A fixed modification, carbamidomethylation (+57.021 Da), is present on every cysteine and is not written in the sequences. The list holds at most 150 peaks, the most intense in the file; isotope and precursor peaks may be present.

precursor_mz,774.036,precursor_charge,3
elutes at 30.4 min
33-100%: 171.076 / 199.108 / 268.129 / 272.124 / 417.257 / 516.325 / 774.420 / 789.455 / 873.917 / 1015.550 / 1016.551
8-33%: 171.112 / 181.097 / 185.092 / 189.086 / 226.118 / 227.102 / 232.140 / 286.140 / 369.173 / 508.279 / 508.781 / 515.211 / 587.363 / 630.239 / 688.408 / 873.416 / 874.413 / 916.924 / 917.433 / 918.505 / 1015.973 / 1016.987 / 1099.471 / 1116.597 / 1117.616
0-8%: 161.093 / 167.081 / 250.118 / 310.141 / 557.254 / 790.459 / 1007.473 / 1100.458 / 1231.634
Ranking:
  STTPTSPSTNDDTPETTAVGKGR (firm, 99%)
Elemental formula: C93H154N28O41
Calculated mass: 2319.0826 Da
Explained intensity: 91%
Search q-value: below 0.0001
Measured neutral mass: 2319.086 Da
Order not shown by the fragments: S1-T2, P4-T5, P7-D11, G20-K21, G22-R23
Labelled peaks: 232.14 (y2) | 417.26 (y4) | 516.33 (y5) | 587.36 (y6) | 688.41 (y7) | 789.46 (y8) | 918.51 (y9) | 1015.55 (y10) | 508.28 (y10^2) | 1116.60 (y11) | 1231.63 (y12) | 873.42 (y17^2) | 916.92 (y18^2) | 1015.97 (y20^2) | 189.09 (b2) | 1007.47 (y20-17^2) | 171.08 (b2-18) | 272.12 (b3-18) | 369.17 (b4-18) | 557.25 (b6-18) | 161.09 (a2) | 167.08 (internal SP-18) | 171.11 (internal AV) | 181.10 (internal TP-18) | 185.09 (internal SP) | 199.11 (internal TP) | 227.10 (internal PE) | 268.13 (internal PTS-18) | 286.14 (internal PTS) | 515.21 (internal PSTND) | 630.24 (internal PSTNDD) | 508.78 (y10^2 M+1) | 790.46 (y8 M+1) | 873.92 (y17^2 M+1) | 874.41 (y17^2 M+2) | 917.43 (y18^2 M+1) | 1016.55 (y10 M+1)

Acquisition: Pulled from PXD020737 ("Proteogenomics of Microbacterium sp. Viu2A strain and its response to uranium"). The sample comes from Microbacterium sp. Sample details: strain: Viu2A. The digest was prepared with trypsin. The spectra were recorded on Q Exactive HF.